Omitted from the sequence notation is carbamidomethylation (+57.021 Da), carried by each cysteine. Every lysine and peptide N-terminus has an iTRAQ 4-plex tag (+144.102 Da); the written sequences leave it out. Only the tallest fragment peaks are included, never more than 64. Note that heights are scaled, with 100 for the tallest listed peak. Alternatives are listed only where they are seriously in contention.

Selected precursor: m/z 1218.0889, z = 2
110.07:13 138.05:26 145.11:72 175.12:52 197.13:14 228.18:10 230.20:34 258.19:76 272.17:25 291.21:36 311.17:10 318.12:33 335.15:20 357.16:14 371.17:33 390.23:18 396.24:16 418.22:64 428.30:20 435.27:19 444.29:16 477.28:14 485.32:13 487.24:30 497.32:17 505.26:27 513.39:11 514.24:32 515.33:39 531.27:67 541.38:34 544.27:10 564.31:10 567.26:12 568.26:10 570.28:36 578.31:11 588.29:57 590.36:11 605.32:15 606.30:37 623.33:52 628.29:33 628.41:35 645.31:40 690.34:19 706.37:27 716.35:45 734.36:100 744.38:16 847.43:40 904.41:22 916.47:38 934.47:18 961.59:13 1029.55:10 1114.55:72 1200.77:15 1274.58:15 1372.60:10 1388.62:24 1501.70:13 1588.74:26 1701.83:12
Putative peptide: LCSTQLSLNCPLCVNPVCR, probability 0.99
Formula: C97[13C]3H171N30[15N]O31S4 | Theoretical neutral mass: 2434.1711 Da | Matched intensity: 67% | Backbone bonds with an ion: 16 of 18 | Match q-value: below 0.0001 | Protein: Ferrochelatase, mitochondrial (Fech, P22315) | Location: 393-411 | Observed mass: 2434.163 Da
Peak identities: 734.36 b5 | 258.19 b1 | 145.11 intact tag | 1114.55 y9 | 531.27 y4 | 418.22 b2 | 588.29 b4-H2O | 175.12 y1 | 716.35 b5-H2O | 645.31 y5 | 916.47 b7-H2O | 606.30 b4 | 230.20 a1 | 371.17 internal CPL | 628.29 y5-NH3 | 318.12 y2-NH3 | 514.24 y4-NH3 | 487.24 b3-H2O | 505.26 b3 | 706.37 a5 | 1588.74 y13 | 1388.62 y11 | 904.41 y7 | 335.15 y2 | 934.47 b7 | 390.23 a2 | 744.38 y6 | 1274.58 y10 | 357.16 internal PVC | 197.13 internal PV | 1501.70 y12 | 1701.83 y14 | 578.31 a4 | 1029.55 b8-H2O | 311.17 internal VNP

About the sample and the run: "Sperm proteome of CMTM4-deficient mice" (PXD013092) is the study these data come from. The sample is from Mus musculus. Experimental condition: material: sperm; itraq mix: Cmtm4 knockout and wild type. Protease: trypsin. Instrument: Q Exactive.